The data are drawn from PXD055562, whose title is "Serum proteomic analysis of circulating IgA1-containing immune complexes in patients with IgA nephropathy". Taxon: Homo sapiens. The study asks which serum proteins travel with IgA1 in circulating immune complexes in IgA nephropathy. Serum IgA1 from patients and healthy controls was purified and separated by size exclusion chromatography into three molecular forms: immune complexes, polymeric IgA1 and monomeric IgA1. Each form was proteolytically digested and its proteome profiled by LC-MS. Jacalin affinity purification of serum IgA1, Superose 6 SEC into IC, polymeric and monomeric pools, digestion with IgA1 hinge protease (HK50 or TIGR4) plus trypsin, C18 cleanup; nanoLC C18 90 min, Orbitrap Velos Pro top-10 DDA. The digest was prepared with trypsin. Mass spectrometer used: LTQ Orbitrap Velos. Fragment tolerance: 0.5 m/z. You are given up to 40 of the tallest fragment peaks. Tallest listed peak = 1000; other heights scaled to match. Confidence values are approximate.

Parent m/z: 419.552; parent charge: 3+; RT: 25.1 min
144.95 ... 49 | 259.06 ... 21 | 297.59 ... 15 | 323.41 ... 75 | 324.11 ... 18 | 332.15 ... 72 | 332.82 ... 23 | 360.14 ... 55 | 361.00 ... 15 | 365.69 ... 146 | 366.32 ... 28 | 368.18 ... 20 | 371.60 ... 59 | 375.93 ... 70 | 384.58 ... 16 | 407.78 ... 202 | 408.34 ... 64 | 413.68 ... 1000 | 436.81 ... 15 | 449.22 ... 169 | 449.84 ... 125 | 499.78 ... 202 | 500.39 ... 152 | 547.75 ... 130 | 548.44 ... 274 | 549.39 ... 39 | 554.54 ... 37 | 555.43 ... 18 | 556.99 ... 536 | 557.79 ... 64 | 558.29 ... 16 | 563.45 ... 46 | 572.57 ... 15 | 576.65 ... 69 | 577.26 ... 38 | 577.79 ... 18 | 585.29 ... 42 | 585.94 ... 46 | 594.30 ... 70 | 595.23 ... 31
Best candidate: SGNTFRPEVHL
Assignment confidence: 99%
Next best: -
Modified residues: none
Calculated mass: 1255.6309 Da
Matched intensity: 62%
Bond coverage: 7 of 10
Residues the ladder does not order: F5-R6, P7-E8, V9-H10
Identified fragments: {"413.68": "precursor-18(3+)", "556.99": "y9(2+)", "499.78": "y8(2+)", "449.22": "y7(2+)", "365.69": "y9-18(3+)", "547.75": "y9-18(2+)", "594.30": "y5", "360.14": "b4", "144.95": "b2", "563.45": "b10(2+)", "585.29": "y10(2+)", "595.23": "y5 13C", "259.06": "b3", "368.18": "y3", "361.00": "b4 13C"}